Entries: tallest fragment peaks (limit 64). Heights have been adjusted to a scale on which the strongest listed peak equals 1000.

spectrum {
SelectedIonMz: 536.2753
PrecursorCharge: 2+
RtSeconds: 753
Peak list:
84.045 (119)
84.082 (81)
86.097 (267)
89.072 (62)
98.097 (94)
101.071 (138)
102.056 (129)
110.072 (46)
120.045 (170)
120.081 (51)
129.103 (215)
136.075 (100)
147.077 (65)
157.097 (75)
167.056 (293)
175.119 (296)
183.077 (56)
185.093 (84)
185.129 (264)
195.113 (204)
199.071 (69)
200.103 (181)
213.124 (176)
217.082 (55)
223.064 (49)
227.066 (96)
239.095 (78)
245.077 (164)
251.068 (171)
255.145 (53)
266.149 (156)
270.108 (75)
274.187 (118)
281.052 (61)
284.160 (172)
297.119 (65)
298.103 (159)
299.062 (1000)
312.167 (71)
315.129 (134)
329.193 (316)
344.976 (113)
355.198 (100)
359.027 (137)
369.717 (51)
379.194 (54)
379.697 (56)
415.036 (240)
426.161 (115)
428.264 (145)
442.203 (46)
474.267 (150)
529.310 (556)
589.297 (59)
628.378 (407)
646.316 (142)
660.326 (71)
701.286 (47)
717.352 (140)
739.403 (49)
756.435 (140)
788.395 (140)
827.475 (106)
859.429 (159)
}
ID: EDAQVTVGPR (0.99)
PTMs: none; Molecular formula: C44H74N14O17; Calculated mass: 1070.5356 Da; Precursor error: +0.4 ppm; Explained intensity: 35%; Bond coverage: 7 of 9; From protein: Alpha-2-macroglobulin (MXAN_2974, Q1D840); Protein positions: 1794-1803; Organism: Myxococcus xanthus; Observed mass: 1070.536 Da; Stretches of unproven order: E1-D2, G8-P9
Peak assignments: y1 (175.12) | y3 (329.19) | y4 (428.26) | y5 (529.31) | y6 (628.38) | y7 (756.44) | y8 (827.48) | b2 (245.08) | y2-NH3 (255.15) | y3-NH3 (312.17) | y7-H2O++ (369.72) | b2-H2O (227.07) | b3-H2O (298.10) | b4-H2O (426.16) | a1 (102.06) | a2 (217.08) | internal DAQ (315.13) | internal TVGP (355.20) | imm(E-H2O) (84.05) | imm(Q) (101.07)

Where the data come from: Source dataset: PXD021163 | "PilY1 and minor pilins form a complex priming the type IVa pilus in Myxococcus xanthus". This sample is of Myxococcus xanthus DK 1622 origin. The sample: strain: DK1622 derivative. Proteolysis was carried out with trypsin. Measured on Q Exactive.